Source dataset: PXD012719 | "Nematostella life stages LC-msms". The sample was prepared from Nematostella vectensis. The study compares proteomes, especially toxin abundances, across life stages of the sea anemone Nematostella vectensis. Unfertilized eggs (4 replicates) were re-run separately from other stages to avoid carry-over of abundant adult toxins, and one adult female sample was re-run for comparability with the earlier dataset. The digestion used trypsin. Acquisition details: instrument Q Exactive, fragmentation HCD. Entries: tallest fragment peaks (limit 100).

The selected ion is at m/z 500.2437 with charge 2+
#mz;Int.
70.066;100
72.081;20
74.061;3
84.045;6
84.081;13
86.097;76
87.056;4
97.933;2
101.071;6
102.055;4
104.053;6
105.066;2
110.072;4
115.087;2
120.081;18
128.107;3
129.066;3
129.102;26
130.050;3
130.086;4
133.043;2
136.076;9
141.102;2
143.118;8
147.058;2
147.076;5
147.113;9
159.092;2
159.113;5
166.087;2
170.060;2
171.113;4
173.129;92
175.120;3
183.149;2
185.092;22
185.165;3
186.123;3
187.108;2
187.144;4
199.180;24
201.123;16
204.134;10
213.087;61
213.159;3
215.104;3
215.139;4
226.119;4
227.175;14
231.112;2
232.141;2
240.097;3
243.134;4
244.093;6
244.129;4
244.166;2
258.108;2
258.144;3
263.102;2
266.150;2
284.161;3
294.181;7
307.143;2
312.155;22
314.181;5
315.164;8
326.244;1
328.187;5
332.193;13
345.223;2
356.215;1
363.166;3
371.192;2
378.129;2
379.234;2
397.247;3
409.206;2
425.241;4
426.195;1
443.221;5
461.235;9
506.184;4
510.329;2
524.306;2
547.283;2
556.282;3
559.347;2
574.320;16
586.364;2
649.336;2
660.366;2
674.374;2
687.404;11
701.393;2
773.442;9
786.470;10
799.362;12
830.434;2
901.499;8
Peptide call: SIGADFDKF [medium]
Observed mass: 998.473 Da
Fragment annotation: 84.08 -> imm(K-NH3) | 86.10 -> imm(L/I) | 120.08 -> imm(F) | 166.09 -> y1 | 173.13 -> a2 | 201.12 -> b2 | 244.09 -> internal GAD | 258.14 -> b3 | 294.18 -> y2 | 378.13 -> internal DFD | 409.21 -> y3 | 426.20 -> b5-H2O | 556.28 -> y4 | 799.36 -> y7